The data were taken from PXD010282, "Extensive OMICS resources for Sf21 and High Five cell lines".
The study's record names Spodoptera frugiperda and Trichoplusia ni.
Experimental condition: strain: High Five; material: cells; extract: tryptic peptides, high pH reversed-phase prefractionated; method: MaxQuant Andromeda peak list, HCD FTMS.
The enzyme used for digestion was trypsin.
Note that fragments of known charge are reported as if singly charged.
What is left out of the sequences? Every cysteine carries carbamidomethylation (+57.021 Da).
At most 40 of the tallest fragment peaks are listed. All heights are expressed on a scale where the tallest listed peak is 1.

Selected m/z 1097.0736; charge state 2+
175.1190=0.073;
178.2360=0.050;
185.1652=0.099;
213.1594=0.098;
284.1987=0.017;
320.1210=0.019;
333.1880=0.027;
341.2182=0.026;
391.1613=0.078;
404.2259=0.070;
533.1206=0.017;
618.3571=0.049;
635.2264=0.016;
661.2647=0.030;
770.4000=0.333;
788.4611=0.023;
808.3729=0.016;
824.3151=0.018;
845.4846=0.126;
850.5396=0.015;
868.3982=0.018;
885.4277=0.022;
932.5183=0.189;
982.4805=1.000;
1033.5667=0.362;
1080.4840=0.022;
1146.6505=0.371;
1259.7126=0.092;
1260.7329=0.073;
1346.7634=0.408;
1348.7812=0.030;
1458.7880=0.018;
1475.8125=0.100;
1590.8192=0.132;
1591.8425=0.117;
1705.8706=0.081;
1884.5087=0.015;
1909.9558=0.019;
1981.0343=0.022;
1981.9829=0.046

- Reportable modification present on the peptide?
  Yes, namely deamidation on N7.

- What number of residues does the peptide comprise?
  Its length is 22 residues.

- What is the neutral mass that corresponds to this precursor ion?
  It is 2192.133 Da, since (m/z − 1.00728) × 2 gives that value.

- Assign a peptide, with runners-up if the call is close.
  IVAGFDN[+0.9840]ESLLTSGGLTIAGTR, very high

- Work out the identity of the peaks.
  {"y1": 175.1190, "y3": 333.1880, "y4": 404.2259, "y6": 618.3571, "y8": 788.4611, "y9": 845.4846, "y10": 932.5183, "y11": 1033.5667, "y12": 1146.6505, "y14": 1346.7634, "y15": 1475.8125, "y16": 1590.8192, "y17": 1705.8706, "y19": 1909.9558, "b2": 213.1594, "b3": 284.1987, "b4": 341.2182, "y15-NH3": 1458.7880, "y20-NH3^2+": 982.4805, "a2": 185.1652, "internal AGFD": 391.1613}

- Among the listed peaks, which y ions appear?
  y1, y3, y4, y6, y8, y9, y10, y11, y12, y14, y15, y16, y17 and y19.

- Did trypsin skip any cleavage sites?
  The peptide contains none.